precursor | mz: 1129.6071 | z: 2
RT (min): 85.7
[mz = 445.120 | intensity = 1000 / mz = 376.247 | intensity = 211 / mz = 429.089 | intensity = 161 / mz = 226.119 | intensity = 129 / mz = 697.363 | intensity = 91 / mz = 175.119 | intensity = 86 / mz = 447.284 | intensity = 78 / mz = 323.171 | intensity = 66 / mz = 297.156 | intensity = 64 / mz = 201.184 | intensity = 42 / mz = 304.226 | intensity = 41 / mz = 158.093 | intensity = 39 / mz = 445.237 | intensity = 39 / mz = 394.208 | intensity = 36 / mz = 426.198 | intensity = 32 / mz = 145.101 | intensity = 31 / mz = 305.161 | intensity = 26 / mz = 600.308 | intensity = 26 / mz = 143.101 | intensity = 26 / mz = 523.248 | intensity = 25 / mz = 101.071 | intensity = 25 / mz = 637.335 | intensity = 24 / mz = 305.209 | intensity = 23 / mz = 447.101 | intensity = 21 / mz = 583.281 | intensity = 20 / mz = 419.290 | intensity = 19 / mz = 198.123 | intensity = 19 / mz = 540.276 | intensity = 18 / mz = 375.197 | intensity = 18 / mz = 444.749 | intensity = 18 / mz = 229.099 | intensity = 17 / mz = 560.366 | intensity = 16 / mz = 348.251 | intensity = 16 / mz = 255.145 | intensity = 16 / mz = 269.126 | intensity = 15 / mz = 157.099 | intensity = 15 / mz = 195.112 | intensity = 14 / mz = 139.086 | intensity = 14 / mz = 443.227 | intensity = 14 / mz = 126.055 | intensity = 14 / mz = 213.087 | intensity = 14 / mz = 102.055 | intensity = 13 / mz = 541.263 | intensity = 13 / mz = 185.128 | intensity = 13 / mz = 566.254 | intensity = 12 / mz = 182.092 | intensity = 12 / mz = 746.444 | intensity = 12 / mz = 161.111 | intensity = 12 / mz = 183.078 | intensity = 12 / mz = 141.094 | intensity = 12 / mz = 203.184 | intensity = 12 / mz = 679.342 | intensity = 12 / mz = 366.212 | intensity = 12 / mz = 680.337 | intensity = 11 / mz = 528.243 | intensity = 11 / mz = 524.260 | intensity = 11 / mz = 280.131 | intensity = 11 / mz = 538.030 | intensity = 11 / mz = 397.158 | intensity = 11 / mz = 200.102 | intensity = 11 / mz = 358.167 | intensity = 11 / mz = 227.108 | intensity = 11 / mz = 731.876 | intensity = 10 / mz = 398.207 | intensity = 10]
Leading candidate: [iTRAQ8plex]-AALEGFLAALQGDPPQAER (strong)
Modifications: an iTRAQ 8-plex tag on the N-terminus | Mass error: -0.6 ppm | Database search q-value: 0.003 | Source protein: Amyloid beta precursor like protein 1 (Aplp1, A6J9X4) | Neutral mass: 2257.200 Da | Order not shown by the fragments: E4-G5, F6-D13, P15-Q16, A17-E18
Peak labels: immonium Q (101.071) | immonium E (102.055) | y1-NH3 (158.093) | y1 (175.119) | internal-PQA (297.156) | intact tag (305.209) | internal-PPQ (323.171) | a1 (348.251) | y3-NH3 (358.167) | y3 (375.197) | b1 (376.247) | internal-PPQA (394.208) | a2 (419.290) | internal-PQAE (426.198) | b2 (447.284) | internal-PPQAE (523.248) | internal-PPQAE M+1 (524.260) | b3 (560.366) | y5-NH3 (583.281) | y5 (600.308) | y6-H2O (679.342) | y6-NH3 (680.337) | y6 (697.363) | b5 (746.444)

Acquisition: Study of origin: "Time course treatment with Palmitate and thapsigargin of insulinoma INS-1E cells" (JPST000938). The sample was obtained from Rattus rattus. Recorded for this sample: material: INS-1E insulinoma cells; strain: INS-1E. The sample was digested using trypsin. Acquisition details: instrument LTQ Orbitrap Velos, fragmentation HCD.